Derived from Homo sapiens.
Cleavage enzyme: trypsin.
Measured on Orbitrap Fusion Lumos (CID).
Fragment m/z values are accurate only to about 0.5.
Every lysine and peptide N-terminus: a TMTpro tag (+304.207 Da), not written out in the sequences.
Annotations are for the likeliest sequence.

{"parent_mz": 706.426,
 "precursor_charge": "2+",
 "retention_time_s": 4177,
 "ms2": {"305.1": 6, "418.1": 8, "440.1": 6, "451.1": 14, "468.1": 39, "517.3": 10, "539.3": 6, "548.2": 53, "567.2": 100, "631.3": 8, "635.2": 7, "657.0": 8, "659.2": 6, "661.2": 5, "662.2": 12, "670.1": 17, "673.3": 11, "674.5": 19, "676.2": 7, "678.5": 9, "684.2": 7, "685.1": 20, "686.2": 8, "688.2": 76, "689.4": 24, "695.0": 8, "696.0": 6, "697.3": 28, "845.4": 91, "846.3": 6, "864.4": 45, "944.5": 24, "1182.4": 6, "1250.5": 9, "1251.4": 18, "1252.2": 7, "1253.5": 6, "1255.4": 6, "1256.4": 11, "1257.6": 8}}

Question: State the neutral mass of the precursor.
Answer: Computed: 1410.837 Da. Method: (m/z − 1.00728) × 2.

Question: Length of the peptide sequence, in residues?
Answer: 7 residues in total.

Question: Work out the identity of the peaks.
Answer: y1 +K 451.1 | y2 +P 548.2 | y5 +PAE 845.4 | y6 +V 944.5 | b1 +Y 468.1 | b2 +V 567.2 | b5 +PAE 864.4 | y3-H2O 659.2 | a1 440.1 | a2 539.3 | prec-H2O++ 697.3

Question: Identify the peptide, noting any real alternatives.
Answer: YVPAEPK
Estimated confidence: 0.90

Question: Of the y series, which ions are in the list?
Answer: y1, y2, y5 and y6.

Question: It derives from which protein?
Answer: Large ribosomal subunit protein uL30 (RPL7, P18124), residues 82 to 88.

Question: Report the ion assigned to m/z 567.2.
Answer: The peak at m/z 567.2 belongs to b2, i.e. the first 2 residues (YV), charge 1+.